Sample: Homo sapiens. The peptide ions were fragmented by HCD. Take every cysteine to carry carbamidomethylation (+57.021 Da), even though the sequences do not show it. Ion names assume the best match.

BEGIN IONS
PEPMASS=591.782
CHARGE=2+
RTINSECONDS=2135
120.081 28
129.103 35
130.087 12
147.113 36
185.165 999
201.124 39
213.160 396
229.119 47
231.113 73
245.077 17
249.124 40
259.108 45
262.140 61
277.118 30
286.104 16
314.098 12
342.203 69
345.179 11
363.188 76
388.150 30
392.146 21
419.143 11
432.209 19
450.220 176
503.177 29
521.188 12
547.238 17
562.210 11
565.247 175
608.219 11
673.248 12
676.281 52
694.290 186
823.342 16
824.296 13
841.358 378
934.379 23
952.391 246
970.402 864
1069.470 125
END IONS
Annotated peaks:
  147.113 y1 +K
  262.140 y2 +D
  363.188 y3 +T
  450.220 y4 +S
  565.247 y5 +D
  694.290 y6 +E
  841.358 y7 +F
  970.402 y8 +E
  1069.470 y9 +V
  213.160 b2 +LV
  342.203 b3 +E
  129.103 y1-H2O
  130.087 y1-NH3
  345.179 y3-H2O
  432.209 y4-H2O
  547.238 y5-H2O
  676.281 y6-H2O
  823.342 y7-H2O
  952.391 y8-H2O
  185.165 a2
  201.124 internal VE-CO
  229.119 internal VE
  245.077 internal ED
  249.124 internal EF-CO
  259.108 internal EF-H2O
  277.118 internal EF
  392.146 internal FED
  419.143 internal DSTD
  521.188 internal EFED
  120.081 imm(F)
Top hit: LVEFEDSTDK
Reliability: 99%
Formula: C51H79N11O21
From protein: Carbonic anhydrase 5B, mitochondrial (CA5B, Q9Y2D0)
Position in protein: 103-112
Organism: Homo sapiens
Neutral mass: 1181.549 Da
Stretches of unproven order: none